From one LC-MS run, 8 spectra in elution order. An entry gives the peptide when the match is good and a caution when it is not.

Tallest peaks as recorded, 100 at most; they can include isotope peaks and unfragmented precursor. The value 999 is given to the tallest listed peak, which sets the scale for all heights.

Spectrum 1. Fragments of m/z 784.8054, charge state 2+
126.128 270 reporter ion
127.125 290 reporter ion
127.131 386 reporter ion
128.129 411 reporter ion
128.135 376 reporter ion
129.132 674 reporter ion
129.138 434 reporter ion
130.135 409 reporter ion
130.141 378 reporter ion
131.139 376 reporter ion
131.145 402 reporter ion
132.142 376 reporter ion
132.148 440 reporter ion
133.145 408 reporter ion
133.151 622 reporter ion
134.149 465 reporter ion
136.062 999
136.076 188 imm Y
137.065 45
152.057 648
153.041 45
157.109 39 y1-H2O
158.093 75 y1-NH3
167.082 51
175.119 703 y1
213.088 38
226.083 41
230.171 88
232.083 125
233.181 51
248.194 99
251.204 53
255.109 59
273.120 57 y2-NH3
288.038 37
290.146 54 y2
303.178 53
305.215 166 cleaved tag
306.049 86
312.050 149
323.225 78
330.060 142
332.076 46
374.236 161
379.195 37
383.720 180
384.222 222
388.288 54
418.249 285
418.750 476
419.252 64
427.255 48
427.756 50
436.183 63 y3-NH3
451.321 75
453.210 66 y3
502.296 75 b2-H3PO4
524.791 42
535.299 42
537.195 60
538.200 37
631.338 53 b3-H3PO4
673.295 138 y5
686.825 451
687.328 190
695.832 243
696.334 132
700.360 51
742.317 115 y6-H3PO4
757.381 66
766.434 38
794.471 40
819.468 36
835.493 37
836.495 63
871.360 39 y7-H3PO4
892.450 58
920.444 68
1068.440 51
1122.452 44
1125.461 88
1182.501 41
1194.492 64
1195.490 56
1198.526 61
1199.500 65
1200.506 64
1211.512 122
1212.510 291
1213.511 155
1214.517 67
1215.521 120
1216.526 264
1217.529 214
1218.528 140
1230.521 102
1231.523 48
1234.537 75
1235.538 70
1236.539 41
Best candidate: (+304.21)-S(+79.97)QES(+79.97)GYYDR (99%)
Mods: a TMTpro tag on the N-terminus, phosphorylation on S1 and phosphorylation on S4; Formula: C54[13C]7H92N14[15N]2O28P2; Precursor error: +2.8 ppm; Backbone bonds with an ion: 4 of 8; Order not shown by the fragments: S1-S4, G5-Y6

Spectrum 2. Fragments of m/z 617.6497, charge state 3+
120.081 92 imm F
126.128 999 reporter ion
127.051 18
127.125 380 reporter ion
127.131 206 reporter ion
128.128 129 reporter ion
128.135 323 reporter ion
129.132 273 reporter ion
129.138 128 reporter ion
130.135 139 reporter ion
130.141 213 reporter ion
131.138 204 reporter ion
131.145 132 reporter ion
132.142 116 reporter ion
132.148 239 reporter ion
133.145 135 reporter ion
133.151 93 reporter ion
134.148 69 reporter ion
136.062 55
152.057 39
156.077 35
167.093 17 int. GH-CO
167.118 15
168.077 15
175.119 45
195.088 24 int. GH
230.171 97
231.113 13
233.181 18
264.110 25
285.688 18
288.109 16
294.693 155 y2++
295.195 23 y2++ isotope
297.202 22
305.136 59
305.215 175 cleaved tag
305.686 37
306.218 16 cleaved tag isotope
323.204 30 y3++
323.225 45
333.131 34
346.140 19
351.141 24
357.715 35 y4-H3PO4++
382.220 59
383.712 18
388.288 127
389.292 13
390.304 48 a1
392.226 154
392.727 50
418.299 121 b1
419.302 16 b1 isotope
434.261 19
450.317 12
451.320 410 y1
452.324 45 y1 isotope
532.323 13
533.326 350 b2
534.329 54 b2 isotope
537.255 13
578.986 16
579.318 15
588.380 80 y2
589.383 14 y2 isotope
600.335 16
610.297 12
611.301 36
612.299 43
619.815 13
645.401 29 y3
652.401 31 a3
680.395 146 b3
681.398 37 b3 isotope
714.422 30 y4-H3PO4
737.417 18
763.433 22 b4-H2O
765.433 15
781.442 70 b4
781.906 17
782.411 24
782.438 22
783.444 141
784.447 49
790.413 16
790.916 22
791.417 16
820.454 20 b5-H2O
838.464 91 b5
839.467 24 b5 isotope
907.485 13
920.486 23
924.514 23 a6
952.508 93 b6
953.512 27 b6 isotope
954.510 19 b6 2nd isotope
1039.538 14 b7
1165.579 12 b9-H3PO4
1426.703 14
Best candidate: (+304.21)-LDFTGNSS(+79.97)GHK(+304.21) (90%) or (+304.21)-LDFTGNS(+79.97)SGHK(+304.21) (10%)
Mods: a TMTpro tag on the N-terminus, phosphorylation on S8 and a TMTpro tag on K11; Formula: C65[13C]14H126N17[15N]4O27P; Precursor error: +2.8 ppm; Backbone bonds with an ion: 10 of 10; Order not shown by the fragments: none

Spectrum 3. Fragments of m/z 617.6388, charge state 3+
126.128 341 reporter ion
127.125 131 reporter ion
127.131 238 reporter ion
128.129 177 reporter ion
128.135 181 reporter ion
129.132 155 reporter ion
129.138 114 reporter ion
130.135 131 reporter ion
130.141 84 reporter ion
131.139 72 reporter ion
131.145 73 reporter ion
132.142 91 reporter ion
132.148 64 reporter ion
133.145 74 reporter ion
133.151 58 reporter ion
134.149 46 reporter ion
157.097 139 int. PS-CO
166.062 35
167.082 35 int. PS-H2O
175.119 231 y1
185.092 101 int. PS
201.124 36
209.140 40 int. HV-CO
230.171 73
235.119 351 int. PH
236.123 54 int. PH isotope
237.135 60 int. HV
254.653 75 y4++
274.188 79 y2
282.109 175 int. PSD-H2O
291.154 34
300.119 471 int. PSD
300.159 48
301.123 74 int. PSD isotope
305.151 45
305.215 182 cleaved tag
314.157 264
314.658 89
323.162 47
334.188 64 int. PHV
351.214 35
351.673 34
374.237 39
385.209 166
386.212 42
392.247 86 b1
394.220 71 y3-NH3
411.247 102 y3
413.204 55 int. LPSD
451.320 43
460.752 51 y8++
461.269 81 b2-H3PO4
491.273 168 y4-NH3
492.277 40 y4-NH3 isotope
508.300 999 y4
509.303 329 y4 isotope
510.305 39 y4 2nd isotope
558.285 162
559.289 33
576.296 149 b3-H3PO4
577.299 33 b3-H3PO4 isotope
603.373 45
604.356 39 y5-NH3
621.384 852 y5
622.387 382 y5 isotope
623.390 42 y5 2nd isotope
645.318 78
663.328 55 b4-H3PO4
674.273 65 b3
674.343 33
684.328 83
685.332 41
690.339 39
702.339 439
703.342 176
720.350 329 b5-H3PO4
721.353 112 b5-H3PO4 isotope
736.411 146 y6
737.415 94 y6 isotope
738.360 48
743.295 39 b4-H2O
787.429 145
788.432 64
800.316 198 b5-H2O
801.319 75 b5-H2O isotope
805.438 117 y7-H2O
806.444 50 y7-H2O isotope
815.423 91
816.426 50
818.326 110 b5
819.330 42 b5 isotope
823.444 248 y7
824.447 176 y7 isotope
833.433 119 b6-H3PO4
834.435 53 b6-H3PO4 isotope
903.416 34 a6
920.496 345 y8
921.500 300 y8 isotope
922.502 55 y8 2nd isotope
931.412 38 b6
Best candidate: (+304.21)-SS(+79.97)DSGLPSDIPHVR (95%)
Mods: a TMTpro tag on the N-terminus and phosphorylation on S2; Formula: C69[13C]7H125N20[15N]2O29P; Precursor error: +2.7 ppm; Backbone bonds with an ion: 11 of 13; Order not shown by the fragments: S2-D3, S4-G5

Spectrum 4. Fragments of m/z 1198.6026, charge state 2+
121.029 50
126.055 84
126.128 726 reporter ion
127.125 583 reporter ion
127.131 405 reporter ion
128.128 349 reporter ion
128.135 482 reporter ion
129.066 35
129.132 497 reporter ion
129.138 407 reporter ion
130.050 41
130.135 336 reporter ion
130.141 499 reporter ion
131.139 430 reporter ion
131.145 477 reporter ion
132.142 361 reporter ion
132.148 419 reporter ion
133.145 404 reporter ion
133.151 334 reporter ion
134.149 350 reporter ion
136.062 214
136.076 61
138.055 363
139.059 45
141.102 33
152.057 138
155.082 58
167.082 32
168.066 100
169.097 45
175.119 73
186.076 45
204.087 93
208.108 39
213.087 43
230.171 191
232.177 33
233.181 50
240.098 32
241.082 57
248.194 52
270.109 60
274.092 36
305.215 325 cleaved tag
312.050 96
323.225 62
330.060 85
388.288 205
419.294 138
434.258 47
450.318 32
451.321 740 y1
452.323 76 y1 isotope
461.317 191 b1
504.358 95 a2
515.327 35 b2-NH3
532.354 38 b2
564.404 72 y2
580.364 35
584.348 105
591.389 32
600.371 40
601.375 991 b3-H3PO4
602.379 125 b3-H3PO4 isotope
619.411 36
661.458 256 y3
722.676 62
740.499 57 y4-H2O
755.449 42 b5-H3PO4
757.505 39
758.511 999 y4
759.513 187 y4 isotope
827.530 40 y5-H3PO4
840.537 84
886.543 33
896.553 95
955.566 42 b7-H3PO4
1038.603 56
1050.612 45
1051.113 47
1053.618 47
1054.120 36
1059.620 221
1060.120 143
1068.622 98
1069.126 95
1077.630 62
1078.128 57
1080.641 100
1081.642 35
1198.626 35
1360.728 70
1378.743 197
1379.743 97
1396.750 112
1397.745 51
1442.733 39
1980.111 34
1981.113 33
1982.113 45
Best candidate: (+304.21)-RAS(+79.97)PGLSM(+15.99)PSSS(+79.97)PPIK(+304.21) (70%) or (+304.21)-RASPGLS(+79.97)M(+15.99)PSSS(+79.97)PPIK(+304.21) (15%)

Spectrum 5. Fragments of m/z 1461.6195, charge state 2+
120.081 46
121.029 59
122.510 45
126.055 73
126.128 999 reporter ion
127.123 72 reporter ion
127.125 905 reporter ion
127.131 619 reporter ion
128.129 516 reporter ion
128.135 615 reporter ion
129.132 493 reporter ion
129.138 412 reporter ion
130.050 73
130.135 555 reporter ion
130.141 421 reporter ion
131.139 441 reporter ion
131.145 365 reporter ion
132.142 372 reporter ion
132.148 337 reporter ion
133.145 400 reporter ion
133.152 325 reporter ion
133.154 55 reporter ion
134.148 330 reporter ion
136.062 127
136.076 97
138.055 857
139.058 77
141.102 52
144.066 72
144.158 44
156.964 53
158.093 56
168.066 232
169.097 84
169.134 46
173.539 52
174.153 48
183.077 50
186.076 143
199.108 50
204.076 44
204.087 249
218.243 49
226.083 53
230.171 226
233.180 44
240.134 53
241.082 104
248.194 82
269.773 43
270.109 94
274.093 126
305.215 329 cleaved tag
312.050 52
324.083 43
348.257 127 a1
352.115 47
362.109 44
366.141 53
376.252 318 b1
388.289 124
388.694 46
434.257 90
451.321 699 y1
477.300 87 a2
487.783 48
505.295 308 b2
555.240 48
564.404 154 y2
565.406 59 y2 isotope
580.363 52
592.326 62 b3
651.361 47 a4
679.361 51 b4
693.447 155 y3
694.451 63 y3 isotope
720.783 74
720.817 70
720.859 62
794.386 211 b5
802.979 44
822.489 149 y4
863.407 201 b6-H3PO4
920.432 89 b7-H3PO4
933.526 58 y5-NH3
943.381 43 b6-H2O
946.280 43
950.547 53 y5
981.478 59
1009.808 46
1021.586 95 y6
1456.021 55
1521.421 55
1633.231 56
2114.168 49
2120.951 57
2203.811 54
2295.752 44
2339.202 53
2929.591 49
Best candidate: (+304.21)-AESSDS(+79.97)GAES(+79.97)EEEEAQEELK(+304.21) (99%)
Mods: a TMTpro tag on the N-terminus, phosphorylation on S6, phosphorylation on S10 and a TMTpro tag on K20; Formula: C100[13C]14H184N24[15N]4O56P2; Precursor error: +0.2 ppm; Backbone bonds with an ion: 11 of 19; Order not shown by the fragments: S6-E14

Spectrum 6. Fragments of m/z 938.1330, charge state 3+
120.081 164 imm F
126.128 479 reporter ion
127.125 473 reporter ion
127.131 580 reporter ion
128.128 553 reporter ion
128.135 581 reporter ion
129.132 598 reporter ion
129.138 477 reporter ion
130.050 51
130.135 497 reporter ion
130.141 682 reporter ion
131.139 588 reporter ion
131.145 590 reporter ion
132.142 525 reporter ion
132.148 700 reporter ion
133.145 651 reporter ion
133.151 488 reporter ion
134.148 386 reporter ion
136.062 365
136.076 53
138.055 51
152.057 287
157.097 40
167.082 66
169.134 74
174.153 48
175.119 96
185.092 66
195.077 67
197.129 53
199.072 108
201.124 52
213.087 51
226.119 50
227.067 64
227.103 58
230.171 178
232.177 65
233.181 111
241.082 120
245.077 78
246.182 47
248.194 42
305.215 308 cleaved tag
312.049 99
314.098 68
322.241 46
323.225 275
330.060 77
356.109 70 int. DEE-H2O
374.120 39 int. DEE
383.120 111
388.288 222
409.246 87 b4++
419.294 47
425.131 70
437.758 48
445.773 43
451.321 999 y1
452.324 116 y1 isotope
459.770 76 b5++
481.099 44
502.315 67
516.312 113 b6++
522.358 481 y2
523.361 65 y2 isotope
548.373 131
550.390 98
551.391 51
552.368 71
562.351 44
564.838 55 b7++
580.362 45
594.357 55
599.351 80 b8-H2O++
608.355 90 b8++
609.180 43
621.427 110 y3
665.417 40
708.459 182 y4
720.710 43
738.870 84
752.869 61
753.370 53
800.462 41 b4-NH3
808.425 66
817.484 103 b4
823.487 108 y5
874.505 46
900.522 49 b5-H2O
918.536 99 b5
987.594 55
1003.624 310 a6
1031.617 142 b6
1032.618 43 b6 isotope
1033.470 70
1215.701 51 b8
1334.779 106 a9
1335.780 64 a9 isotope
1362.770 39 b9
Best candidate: (+304.21)-RNLETLPSFSS(+79.97)DEEDSVAK(+304.21) (55%) or (+304.21)-RNLETLPSFS(+79.97)SDEEDSVAK(+304.21) (40%)

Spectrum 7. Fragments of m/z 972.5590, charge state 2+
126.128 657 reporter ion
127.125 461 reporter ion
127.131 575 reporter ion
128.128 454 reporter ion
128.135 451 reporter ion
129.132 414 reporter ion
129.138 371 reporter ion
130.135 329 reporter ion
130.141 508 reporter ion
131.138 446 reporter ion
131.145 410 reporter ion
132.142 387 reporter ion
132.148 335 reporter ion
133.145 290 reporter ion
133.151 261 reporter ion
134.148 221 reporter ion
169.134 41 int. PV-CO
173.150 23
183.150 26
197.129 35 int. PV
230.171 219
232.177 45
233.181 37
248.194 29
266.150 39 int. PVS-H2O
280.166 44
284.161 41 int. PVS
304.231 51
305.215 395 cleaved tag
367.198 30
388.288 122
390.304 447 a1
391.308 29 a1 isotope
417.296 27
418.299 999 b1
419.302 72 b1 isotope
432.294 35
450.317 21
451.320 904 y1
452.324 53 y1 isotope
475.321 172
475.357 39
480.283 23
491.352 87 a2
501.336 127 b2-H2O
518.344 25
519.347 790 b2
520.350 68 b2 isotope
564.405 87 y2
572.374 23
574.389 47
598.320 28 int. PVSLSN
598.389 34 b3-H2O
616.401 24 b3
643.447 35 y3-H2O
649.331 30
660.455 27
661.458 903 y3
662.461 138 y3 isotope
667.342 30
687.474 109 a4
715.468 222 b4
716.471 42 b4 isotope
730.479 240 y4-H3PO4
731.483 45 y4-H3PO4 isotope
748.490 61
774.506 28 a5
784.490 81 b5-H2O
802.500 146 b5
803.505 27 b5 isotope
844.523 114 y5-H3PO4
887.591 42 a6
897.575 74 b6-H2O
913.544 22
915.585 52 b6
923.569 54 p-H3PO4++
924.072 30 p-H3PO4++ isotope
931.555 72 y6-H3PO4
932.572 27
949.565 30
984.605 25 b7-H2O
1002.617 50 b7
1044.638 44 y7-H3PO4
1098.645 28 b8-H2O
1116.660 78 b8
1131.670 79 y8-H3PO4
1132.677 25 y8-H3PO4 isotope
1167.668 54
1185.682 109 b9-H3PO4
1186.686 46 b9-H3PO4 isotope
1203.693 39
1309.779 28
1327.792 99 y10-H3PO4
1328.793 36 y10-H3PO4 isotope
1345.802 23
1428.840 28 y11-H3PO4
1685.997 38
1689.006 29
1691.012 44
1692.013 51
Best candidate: (+304.21)-LTPVSLSNS(+79.97)PIK(+304.21) (95%)
Mods: a TMTpro tag on the N-terminus, phosphorylation on S9 and a TMTpro tag on K12; Formula: C72[13C]14H149N16[15N]4O27P; Precursor error: +2.3 ppm; Backbone bonds with an ion: 11 of 11; Order not shown by the fragments: none

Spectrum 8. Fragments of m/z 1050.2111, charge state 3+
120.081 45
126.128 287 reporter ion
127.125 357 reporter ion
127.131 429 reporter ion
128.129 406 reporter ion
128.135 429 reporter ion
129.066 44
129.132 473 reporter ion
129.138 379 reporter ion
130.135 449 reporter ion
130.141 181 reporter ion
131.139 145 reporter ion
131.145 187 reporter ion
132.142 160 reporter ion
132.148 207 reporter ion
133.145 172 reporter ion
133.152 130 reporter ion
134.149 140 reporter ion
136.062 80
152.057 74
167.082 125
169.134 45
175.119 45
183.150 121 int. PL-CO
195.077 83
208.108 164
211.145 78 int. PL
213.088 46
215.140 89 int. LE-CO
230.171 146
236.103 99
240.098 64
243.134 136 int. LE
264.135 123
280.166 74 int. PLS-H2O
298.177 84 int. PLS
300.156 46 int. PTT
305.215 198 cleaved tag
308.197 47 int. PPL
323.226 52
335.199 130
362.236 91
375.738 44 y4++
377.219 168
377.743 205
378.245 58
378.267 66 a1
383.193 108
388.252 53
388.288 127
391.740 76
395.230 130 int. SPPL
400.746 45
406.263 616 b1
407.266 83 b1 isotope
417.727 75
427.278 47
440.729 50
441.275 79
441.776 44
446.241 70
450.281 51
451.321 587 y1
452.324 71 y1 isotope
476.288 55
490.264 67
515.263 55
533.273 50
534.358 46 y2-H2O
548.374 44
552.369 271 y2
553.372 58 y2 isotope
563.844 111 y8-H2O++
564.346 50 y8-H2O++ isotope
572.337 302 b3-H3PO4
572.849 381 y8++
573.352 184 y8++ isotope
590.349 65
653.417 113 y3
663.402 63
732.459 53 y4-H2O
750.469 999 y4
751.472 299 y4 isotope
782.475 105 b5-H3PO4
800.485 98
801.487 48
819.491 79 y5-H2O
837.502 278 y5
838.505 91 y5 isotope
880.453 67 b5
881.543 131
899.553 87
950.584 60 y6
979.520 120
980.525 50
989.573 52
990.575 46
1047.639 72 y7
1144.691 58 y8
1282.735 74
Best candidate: (+304.21)-TPS(+79.97)PLALEDT(+79.97)VELSSPPLSPTTK(+304.21) (30%) or (+304.21)-TPS(+79.97)PLALEDTVELSS(+79.97)PPLSPTTK(+304.21) (30%) or (+304.21)-TPS(+79.97)PLALEDTVELS(+79.97)SPPLSPTTK(+304.21) (20%) or (+304.21)-TPSPLALEDT(+79.97)VELSS(+79.97)PPLSPTTK(+304.21) (5%)

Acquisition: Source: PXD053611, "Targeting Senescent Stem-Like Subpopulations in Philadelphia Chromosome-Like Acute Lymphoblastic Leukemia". The sample derives from Mus musculus. Experimental condition: run type: fraction series; material: leukemia cells from xenograft; health: CRLF2-rearranged Ph-like B-cell acute lymphoblastic leukemia; treatment: ruxolitinib in vivo; extract: TiO2 phosphopeptide enrichment; mixed channels: ruxolitinib 0, 3, 7, 28, 56 days in two xenograft models; fraction: 3. The peptides result from digestion with trypsin. The measurements used Q Exactive HF as the mass spectrometer and HCD for fragmentation.